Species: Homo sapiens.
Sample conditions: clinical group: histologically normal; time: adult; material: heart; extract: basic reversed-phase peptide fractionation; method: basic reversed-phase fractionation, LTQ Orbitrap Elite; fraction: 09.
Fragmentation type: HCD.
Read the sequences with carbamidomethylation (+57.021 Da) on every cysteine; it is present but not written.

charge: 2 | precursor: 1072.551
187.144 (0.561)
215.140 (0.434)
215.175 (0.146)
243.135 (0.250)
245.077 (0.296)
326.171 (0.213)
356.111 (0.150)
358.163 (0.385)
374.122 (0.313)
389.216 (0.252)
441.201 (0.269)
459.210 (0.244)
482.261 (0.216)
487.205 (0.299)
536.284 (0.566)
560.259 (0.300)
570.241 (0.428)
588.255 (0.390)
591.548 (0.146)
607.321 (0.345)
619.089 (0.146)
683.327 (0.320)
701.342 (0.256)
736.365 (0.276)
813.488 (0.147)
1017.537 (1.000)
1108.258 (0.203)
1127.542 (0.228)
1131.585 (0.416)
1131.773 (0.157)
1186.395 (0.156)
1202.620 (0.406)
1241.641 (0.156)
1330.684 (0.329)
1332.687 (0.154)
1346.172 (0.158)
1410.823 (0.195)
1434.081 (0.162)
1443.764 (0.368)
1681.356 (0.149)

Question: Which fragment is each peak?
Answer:
389.216 y(4)+
536.284 y(5)+ +F
607.321 y(6)+ +A
736.365 y(7)+ +E
1017.537 y(10)+ +PAL
1131.585 y(11)+ +N
1202.620 y(12)+ +A
1330.684 y(13)+ +Q
1443.764 y(14)+ +I
215.140 b(2)+ +TL
459.210 b(4)+ +ED
588.255 b(5)+ +Q[Deamidated]
701.342 b(6)+ +I
326.171 b(3)-H2O+
441.201 b(4)-H2O+
570.241 b(5)-H2O+
683.327 b(6)-H2O+
187.144 a(2)+
560.259 a(5)+
243.135 internal LE
245.077 internal ED
356.111 internal EDQ[Deamidated]-H2O
358.163 internal LED
374.122 internal EDQ[Deamidated]
482.261 internal PALEA
487.205 internal LEDQ[Deamidated]

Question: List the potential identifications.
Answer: TLEDQ[Deamidated]IIQANPALEAFGNAK (confidence 0.99)

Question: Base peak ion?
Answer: m/z 1017.537 is assigned as y(10)+, that is, the last 10 residues (PALEAFGNAK), charge 1+.

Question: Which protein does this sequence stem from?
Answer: Myosin-6 (MYH6, P13533), residues 216 to 235; number of other genes with the same peptide: 1.

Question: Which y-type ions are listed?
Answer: y4, y5, y6, y7, y10, y11, y12, y13 and y14.

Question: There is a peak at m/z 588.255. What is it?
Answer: m/z 588.255 corresponds to b(5)+, i.e. the first 5 residues (TLEDQ), charge 1+.